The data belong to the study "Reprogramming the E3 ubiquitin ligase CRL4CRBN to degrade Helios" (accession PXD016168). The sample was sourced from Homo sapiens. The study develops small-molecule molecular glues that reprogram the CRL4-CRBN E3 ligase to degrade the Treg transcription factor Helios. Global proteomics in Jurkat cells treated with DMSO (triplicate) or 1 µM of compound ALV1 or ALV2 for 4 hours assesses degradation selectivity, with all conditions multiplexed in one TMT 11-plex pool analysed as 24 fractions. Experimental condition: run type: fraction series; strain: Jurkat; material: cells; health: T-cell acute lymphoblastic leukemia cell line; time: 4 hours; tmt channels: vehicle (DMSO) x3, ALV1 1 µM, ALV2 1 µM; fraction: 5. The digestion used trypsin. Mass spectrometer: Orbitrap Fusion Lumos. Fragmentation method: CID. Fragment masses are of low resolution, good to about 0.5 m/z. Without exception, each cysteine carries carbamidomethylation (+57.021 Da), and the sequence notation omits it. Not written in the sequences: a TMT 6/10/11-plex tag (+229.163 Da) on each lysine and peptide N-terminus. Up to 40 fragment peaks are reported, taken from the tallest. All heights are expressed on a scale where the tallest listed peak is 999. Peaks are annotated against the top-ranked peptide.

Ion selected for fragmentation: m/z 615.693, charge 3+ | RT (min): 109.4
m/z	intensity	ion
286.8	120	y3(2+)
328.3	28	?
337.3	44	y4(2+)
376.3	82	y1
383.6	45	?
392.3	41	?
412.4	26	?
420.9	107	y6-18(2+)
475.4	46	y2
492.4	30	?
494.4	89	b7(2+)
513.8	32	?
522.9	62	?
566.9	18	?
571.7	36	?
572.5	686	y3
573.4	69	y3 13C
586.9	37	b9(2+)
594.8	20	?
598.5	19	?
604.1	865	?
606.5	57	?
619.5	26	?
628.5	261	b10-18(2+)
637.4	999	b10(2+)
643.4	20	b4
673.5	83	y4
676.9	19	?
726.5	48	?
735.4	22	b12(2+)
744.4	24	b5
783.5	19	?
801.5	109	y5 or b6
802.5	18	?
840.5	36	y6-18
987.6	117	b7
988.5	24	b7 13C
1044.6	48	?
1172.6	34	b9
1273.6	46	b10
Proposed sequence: VLSNTGWGQTPVK (high, 99%)
Calculated mass: 1844.0562 Da | Share of listed intensity explained: 68% | Bond coverage: 7 of 12 | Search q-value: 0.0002 | From protein: Trinucleotide repeat-containing gene 6C protein (TNRC6C, Q9HCJ0) | Neutral mass: 1844.057 Da | Order not fixed by the main ion series: V1-N4, G6-W7, G8-Q9